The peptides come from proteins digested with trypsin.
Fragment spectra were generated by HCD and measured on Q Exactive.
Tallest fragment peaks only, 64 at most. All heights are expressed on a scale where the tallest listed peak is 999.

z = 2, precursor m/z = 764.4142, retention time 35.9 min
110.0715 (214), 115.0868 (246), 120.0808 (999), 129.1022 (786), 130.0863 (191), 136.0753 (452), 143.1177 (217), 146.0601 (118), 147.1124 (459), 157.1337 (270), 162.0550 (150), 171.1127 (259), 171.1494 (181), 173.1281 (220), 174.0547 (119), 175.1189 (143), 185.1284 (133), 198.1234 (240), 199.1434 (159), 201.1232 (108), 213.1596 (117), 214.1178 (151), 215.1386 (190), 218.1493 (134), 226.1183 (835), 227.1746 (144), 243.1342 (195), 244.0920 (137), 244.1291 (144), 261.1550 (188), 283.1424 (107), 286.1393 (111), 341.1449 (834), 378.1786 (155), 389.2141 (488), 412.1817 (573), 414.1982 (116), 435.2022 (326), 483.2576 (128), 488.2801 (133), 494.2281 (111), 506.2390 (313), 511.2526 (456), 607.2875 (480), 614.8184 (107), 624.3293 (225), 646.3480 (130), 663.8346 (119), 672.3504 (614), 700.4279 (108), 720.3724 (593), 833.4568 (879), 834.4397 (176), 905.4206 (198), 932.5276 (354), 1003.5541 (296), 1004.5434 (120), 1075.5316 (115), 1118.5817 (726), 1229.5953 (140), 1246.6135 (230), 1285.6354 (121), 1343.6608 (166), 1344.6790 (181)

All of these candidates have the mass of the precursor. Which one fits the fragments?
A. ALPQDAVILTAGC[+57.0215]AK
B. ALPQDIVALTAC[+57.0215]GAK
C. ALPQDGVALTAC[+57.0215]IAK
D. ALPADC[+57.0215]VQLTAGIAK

Option A, ALPQDAVILTAGC[+57.0215]AK. Compare the matched b and y ions: 13 for A, 10 for B, 6 for C and 4 for D.

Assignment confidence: 99%
Peak labels: {"129.1022": "y1-H2O", "130.0863": "y1-NH3", "147.1124": "y1", "157.1337": "a2", "185.1284": "b2", "201.1232": "y2-NH3", "218.1493": "y2", "286.1393": "int DAV", "341.1449": "int PQD", "378.1786": "y3", "412.1817": "int PQDA", "414.1982": "int QDAV", "435.2022": "y4", "506.2390": "y5", "511.2526": "int PQDAV", "607.2875": "y6", "614.8184": "y12-H2O²⁺", "663.8346": "y13-NH3²⁺", "672.3504": "y13²⁺", "720.3724": "y7", "833.4568": "y8", "932.5276": "y9", "1003.5541": "y10", "1118.5817": "y11"}